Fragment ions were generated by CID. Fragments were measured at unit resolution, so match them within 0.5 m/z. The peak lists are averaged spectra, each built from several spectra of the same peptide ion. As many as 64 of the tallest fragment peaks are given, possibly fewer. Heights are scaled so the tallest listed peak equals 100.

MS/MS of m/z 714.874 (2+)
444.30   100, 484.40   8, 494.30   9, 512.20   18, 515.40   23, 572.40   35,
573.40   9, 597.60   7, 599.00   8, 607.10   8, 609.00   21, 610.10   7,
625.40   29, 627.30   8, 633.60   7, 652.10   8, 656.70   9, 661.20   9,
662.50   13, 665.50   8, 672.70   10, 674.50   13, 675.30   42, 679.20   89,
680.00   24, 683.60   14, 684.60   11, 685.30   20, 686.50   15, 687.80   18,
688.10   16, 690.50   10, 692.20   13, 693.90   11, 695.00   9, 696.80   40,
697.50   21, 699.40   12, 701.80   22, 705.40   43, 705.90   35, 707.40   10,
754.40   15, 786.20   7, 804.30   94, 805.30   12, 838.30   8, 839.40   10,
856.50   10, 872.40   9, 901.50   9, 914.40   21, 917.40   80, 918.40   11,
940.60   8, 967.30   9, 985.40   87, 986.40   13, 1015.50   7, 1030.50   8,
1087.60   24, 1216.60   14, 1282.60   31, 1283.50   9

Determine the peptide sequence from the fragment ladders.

With m/z 714.874 and charge 2+, the precursor has a neutral mass of 1427.733 Da.

Reading the y ions from the C-terminus, with water plus a proton (19.018) as the start:
y? 444.30: +425.28 = a stretch of undetermined residues
y? 515.40: +71.10 = A
y? 675.30: +159.90 = a gap (could be C + G, in either order)
y? 804.30: +129.00 = E
y? 917.40: +113.10 = L/I
y? 1030.50: +113.10 = L/I
y? 1087.60: +57.10 = G
y? 1216.60: +129.00 = E
Last y ion to MH+: 212.14 = a gap (could be D + P, or L/I + V, in either order)

From a start of one proton (1.007), the b ions read from the N-terminal end:
b? 512.20: +511.19 = a stretch of undetermined residues
b? 625.40: +113.20 = L/I
b? 754.40: +129.00 = E
b? 914.40: +160.00 = a gap (could be C + G, in either order)
b? 985.40: +71.00 = A
b? 1282.60: +297.20 = a stretch of undetermined residues
Taking water and the last b ion from MH+ leaves 128.13 = K/Q

These steps get as far as [212.14 Da]EGLLE[160.00 Da]A[297.20 Da](K/Q), leaving the gaps open. Each L may be isoleucine.

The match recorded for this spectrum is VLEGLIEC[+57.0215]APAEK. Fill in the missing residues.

212.14: VL, 212.152 by calculation
160.00: C[+57.0215], 160.031 by calculation
297.20: PAE, 297.132 by calculation
Calculated mass 1427.733 Da; observed 1427.733 Da.

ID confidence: near certain, 99%
Identified fragments:
y4	444.30
y7	804.30
b9	985.40
y8	917.40
prec-H2O^2	705.40
y6	675.30
b12	1282.60
b6	625.40
y10	1087.60
y5	515.40
y11^2	609.00
b8	914.40
b5	512.20
b7	754.40
y11	1216.60
b9+i	986.40
y7+i	805.30
y8+i	918.40
b5-H2O	494.30
b12+i	1283.50
y9	1030.50
y12^2	665.50
y7-H2O	786.20